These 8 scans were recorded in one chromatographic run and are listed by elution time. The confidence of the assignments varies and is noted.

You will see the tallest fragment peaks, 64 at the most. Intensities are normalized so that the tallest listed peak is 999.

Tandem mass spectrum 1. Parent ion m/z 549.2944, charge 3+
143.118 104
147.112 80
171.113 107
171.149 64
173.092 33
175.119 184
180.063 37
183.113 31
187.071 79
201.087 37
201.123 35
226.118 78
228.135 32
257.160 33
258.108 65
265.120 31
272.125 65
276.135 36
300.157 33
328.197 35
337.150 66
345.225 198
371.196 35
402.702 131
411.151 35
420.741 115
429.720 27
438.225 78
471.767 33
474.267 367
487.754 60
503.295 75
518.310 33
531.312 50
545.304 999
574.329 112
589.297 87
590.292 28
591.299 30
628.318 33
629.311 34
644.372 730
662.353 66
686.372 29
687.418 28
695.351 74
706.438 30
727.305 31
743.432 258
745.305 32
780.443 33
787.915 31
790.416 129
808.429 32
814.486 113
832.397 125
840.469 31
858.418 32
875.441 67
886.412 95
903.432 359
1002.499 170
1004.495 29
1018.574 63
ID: AGEQGK[Carbamidomethyl]GFAVVAEAVR (more likely than not, 70%)
Interpreted peaks: 545.304 = y5, 644.372 = y6, 474.267 = y4, 903.432 = b9, 345.225 = y3, 175.119 = y1, 1002.499 = b10, 832.397 = b8, 171.113 = int. AV, 143.118 = int. AV-CO, 886.412 = b9-NH3, 187.071 = int. GE, 875.441 = a9, 272.125 = int. AEA, 258.108 = b3, 1018.574 = y10, 201.087 = int. AE, 276.135 = int. GFA, 328.197 = y3-NH3, 257.160 = y2-NH3, 300.157 = int. VAE, 173.092 = int. AE-CO, 787.915 = y15++, 686.372 = y13-NH3++

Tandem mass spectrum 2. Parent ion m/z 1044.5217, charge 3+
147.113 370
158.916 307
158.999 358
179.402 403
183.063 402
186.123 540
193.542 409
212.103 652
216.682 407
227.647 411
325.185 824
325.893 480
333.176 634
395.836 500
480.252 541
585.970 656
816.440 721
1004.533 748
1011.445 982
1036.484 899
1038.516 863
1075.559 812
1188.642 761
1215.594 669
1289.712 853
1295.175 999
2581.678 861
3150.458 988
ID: WGDGKPVIC[Carbamidomethyl]QDFITSHTIATSPTVSVGEK selected as M+1 (highly likely, 90%)
Interpreted peaks: 1038.516 = prec-NH3+++, 1075.559 = y11, 1188.642 = y12, 1004.533 = y10, 816.440 = y8, 333.176 = y3, 147.113 = y1

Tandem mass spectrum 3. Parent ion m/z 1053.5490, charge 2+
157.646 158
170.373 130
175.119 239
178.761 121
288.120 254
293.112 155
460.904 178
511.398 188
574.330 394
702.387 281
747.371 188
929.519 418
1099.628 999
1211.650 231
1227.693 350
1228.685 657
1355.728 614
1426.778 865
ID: LMSEAFAQQGINIQSAQIR selected as M+1 (highly likely, 90%)
Interpreted peaks: 1099.628 = y10, 1426.778 = y13, 1355.728 = y12, 929.519 = y8, 574.330 = y5, 1227.693 = y11, 702.387 = y6, 288.120 = int. SEA, 175.119 = y1

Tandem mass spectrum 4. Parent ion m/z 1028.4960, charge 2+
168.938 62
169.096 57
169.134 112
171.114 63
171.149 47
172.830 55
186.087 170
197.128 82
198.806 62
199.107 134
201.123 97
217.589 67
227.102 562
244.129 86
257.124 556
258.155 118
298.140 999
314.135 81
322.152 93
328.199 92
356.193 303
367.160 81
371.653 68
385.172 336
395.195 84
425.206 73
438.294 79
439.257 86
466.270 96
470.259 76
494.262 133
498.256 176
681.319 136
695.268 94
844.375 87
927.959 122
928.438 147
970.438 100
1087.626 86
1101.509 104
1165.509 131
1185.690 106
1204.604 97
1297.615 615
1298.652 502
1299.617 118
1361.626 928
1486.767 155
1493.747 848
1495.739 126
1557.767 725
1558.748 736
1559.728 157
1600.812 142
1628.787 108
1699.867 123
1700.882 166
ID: ISPEAPVPVLEVEEEDM[Oxidation]R selected as M+1 (more likely than not, 75%)
Interpreted peaks: 298.140 = int. PEA, 1361.626 = y11, 1493.747 = y13-CH4SO, 1557.767 = y13, 385.172 = int. SPEA, 498.256 = b5, 1600.812 = b15-H2O, 681.319 = y11++, 494.262 = int. PEAPV, 1165.509 = y9, 258.155 = y2-CH4SO, 1628.787 = y14, 1101.509 = y9-CH4SO, 201.123 = b2, 695.268 = y5, 322.152 = y2, 439.257 = int. PVLE, 395.195 = int. PEAP, 314.135 = int. SPE, 470.259 = a5

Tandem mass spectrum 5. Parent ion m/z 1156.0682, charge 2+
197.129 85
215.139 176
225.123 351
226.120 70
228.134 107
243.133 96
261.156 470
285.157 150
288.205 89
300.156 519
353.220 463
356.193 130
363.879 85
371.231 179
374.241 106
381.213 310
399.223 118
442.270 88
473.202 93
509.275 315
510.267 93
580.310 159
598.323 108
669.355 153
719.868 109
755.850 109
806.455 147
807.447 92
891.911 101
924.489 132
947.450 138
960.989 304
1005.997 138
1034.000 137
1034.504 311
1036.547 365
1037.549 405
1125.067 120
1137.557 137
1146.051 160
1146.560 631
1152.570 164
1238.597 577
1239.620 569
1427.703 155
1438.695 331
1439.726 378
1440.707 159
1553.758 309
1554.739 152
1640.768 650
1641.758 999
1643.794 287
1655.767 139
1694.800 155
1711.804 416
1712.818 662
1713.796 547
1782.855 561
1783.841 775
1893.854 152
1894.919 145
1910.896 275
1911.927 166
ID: ELGVQAASDTVSDTEREFLNK selected as M+2 (almost certain, 99%)
Interpreted peaks: 1641.758 = b16-H2O, 1712.818 = y15 isotope, 1640.768 = y14, 1146.560 = prec-NH3++, 1238.597 = y10, 1782.855 = y16, 300.156 = b3, 261.156 = y2, 1711.804 = y15, 1037.549 = y8 isotope, 1036.547 = y8, 225.123 = b2-H2O, 1438.695 = y12, 509.275 = b5-H2O, 1034.504 = y19++ isotope, 381.213 = b4-H2O, 1553.758 = y13, 1910.896 = y17, 371.231 = a4, 215.139 = a2, 1146.051 = prec-H2O++, 580.310 = b6-H2O, 1694.800 = y15-NH3, 669.355 = b7, 1893.854 = y17-NH3, 285.157 = int. GVQ, 806.455 = y6, 947.450 = y17-NH3++, 1034.000 = y19++, 356.193 = int. GVQA, 399.223 = b4, 719.868 = y12++, 598.323 = b6, 228.134 = int. VQ, 374.241 = y3, 243.133 = b2

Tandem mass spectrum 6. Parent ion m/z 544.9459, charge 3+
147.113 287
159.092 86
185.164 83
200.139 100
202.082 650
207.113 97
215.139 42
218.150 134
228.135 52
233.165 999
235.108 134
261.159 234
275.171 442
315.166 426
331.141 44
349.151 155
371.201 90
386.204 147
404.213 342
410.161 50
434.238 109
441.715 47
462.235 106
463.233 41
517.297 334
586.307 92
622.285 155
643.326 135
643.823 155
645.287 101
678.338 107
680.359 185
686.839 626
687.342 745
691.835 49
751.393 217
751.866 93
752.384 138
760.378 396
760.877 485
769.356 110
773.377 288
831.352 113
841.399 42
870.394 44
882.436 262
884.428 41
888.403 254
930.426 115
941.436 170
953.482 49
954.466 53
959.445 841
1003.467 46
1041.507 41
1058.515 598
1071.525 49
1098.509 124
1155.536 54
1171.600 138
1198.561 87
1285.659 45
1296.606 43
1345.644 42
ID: LFSNLVADAYLEGAK with a sodium ion in place of a proton (+21.982 Da) (unlocalised) (highly likely, 90%)
Interpreted peaks: 233.165 = a2, 959.445 = y9, 687.342 = y13++ isotope, 202.082 = int. SN, 686.839 = y13++, 1058.515 = y10, 760.877 = y14++ isotope, 275.171 = y3, 315.166 = int. SNL, 760.378 = y14++, 404.213 = y4, 517.297 = y5, 147.113 = y1, 882.436 = b8, 888.403 = y8, 261.159 = b2, 751.393 = y7, 680.359 = y6, 941.436 = y9-H2O, 643.823 = y12++ isotope, 349.151 = int. FSN, 386.204 = y4-H2O, 1171.600 = y11, 643.326 = y12++, 218.150 = y2, 235.108 = int. FS, 1098.509 = b10-H2O, 434.238 = a4, 678.338 = y13-NH3++, 462.235 = b4, 200.139 = y2-H2O, 207.113 = int. FS-CO, 751.866 = y14-NH3++, 586.307 = y11++, 228.135 = int. NL, 953.482 = b9, 1285.659 = y12, 870.394 = y8-H2O, 331.141 = int. FSN-H2O

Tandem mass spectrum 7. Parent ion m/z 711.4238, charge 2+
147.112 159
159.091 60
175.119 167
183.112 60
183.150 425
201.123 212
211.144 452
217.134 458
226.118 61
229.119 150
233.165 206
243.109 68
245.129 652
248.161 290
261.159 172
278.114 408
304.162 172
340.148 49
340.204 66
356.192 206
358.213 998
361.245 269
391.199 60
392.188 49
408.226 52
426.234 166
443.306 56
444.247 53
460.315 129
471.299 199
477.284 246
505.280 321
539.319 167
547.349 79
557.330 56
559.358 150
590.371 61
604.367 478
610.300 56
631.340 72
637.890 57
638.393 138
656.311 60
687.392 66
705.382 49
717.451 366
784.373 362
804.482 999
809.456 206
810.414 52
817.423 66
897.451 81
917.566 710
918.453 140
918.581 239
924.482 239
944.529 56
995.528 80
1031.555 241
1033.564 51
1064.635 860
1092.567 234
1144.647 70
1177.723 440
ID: FPLFISLGSVLTK (almost certain, 99%)
Interpreted peaks: 804.482 = y8, 358.213 = b3, 1064.635 = y10, 917.566 = y9, 245.129 = b2, 604.367 = y6, 217.134 = a2, 211.144 = int. PL, 1177.723 = y11, 183.150 = int. PL-CO, 717.451 = y7, 505.280 = b4, 248.161 = y2, 361.245 = y3, 477.284 = a4, 201.123 = int. IS, 233.165 = int. LF-CO, 471.299 = int. PLFI, 261.159 = int. LF, 147.112 = y1, 460.315 = y4, 547.349 = y5, 340.204 = b3-H2O, 687.392 = b6-H2O, 183.112 = int. IS-H2O, 637.890 = y12++, 944.529 = b9-H2O

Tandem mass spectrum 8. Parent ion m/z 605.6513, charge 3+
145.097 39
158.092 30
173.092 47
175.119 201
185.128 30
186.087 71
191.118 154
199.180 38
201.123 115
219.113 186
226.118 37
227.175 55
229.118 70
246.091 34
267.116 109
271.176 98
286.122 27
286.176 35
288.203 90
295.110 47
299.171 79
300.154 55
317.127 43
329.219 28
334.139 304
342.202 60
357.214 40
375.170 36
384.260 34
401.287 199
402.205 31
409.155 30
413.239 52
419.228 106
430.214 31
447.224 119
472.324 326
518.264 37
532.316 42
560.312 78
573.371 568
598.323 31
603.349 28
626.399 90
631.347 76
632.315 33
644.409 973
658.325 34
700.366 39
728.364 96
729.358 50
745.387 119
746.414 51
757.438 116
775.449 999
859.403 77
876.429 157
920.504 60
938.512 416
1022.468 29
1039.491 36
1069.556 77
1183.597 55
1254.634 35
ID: FADILANMYMATAILR selected as M+1 (almost certain, 99%)
Interpreted peaks: 775.449 = y7, 644.409 = y6, 573.371 = y5, 938.512 = y8, 472.324 = y4, 334.139 = b3, 175.119 = y1, 401.287 = y3, 219.113 = b2, 876.429 = b8, 191.118 = a2, 745.387 = b7, 447.224 = b4, 757.438 = y7-H2O, 201.123 = int. DI-CO, 267.116 = int. MY-CO, 419.228 = a4, 271.176 = y2-NH3, 728.364 = b7-NH3, 626.399 = y6-H2O, 288.203 = y2, 299.171 = int. LAN, 560.312 = b5, 859.403 = b8-NH3, 1069.556 = y9, 631.347 = b6, 186.087 = int. AN, 229.118 = int. DI, 920.504 = y8-H2O, 342.202 = int. DIL, 300.154 = int. ADI, 1183.597 = y10, 227.175 = int. IL, 413.239 = int. ADIL, 173.092 = int. AT, 295.110 = int. MY, 317.127 = int. ANM, 532.316 = a5, 357.214 = int. ATAI, 145.097 = int. AT-CO, 199.180 = int. IL-CO, 375.170 = int. MATA, 1039.491 = b9, 1254.634 = y11, 286.176 = int. TAI, 384.260 = y3-NH3, 246.091 = int. NM, 430.214 = int. LANM, 185.128 = int. LA, 158.092 = y1-NH3, 409.155 = int. NMY, 1022.468 = b9-NH3, 603.349 = a6

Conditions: The sample: organism: Bdellovibrio bacteriovorus; material: cells; extract: whole cell extract; method: Q Exactive, HCD, 120 min gradient. Proteins were digested with trypsin. Acquired with HCD fragmentation.